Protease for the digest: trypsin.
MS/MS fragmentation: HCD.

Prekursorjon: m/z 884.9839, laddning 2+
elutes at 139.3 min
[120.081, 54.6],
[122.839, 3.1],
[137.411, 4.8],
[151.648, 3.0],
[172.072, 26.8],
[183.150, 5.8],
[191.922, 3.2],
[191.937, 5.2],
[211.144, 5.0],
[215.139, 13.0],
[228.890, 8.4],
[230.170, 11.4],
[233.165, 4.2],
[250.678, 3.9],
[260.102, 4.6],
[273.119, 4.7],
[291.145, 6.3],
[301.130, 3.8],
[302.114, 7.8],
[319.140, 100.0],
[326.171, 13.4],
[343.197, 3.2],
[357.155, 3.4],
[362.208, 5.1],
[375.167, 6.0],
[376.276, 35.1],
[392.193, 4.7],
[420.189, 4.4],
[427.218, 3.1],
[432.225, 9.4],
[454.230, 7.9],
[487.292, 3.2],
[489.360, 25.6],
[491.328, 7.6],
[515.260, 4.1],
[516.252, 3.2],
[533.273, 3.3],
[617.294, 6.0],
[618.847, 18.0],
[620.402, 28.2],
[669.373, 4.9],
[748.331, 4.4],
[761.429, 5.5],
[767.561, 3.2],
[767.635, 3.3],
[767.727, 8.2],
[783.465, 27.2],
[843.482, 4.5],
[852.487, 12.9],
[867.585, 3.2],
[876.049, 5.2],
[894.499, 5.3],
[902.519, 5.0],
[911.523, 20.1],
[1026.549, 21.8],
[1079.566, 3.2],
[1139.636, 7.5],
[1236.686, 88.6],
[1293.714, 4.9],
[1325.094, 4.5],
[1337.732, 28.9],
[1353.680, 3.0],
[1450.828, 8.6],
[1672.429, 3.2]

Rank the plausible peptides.
NGFITPLDQYMLK[+229.1629]
Certainty: high, 99%

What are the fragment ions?
120.081 imm(F), 172.072 b2, 183.150 internal PL-28, 211.144 internal PL, 215.139 internal IT, 230.170 tag ion, 291.145 a3, 301.130 b3-18, 302.114 b3-17, 319.140 b3, 326.171 internal PLD, 362.208 internal FIT, 376.276 y1, 427.218 internal TPLD, 432.225 b4, 454.230 internal PLDQ, 489.360 y2, 515.260 b5-18, 533.273 b5, 617.294 internal PLDQY, 618.847 y8^2+, 620.402 y3, 669.373 y9^2+, 748.331 internal PLDQYM, 783.465 y4, 894.499 y5-17, 911.523 y5, 1026.549 y6, 1139.636 y7, 1236.686 y8, 1337.732 y9, 1450.828 y10

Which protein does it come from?
ABC transporter substrate-binding protein (CYJ91_04450, A0A0E3CQZ4), residues 118 to 130; it is shared, with other genes numbering 1.

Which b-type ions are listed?
b2, b3, b4 and b5.

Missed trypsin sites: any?
Missed cleavages: none.

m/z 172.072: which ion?
For m/z 172.072, the assignment is b2: the first 2 residues (NG), charge 1+.